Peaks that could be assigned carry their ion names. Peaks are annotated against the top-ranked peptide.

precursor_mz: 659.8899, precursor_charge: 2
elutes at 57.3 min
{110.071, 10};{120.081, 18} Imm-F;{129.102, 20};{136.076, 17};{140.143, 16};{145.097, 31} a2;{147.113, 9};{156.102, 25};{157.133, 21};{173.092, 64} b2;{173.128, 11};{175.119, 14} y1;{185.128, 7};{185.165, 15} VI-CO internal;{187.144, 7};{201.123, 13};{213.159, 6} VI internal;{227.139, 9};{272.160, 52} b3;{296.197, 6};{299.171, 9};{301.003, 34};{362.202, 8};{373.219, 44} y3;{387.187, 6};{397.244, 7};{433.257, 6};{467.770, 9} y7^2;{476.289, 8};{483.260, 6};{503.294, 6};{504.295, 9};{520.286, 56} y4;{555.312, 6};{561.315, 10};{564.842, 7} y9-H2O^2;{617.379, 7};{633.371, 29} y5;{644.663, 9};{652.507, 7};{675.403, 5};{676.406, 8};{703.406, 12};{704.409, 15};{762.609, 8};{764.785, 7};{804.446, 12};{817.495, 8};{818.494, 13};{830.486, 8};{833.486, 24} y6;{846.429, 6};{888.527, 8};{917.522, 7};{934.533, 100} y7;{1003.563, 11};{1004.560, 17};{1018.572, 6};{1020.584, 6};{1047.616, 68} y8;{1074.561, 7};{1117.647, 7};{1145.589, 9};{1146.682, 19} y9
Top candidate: TAVITK[+72.0211]LFPTR (confidence 90%)
Elemental formula: C61H103N15O17
Monoisotopic mass: 1317.7656 Da
Mass error: -0.3 ppm
Cleavages seen: 8 of 10
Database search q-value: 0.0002
Source protein: Succinate dehydrogenase [ubiquinone] flavoprotein subunit, mitochondrial (LOC113214732, A0A6J1T8T5)

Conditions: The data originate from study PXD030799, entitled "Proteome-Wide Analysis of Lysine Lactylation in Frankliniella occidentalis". Sampled organism(s): Frankliniella sp. BIOUG14947-G11. Survey of lysine lactylation across the proteome of the western flower thrips, a vector of plant viruses. Whole thrips proteins were digested and lactylated peptides were enriched with an anti-lactyllysine antibody; there are no experimental groups. The sample: material: whole insect; extract: anti-lactyllysine immunoaffinity enrichment. Digested with trypsin. Instrument: Q Exactive HF; fragmentation: HCD.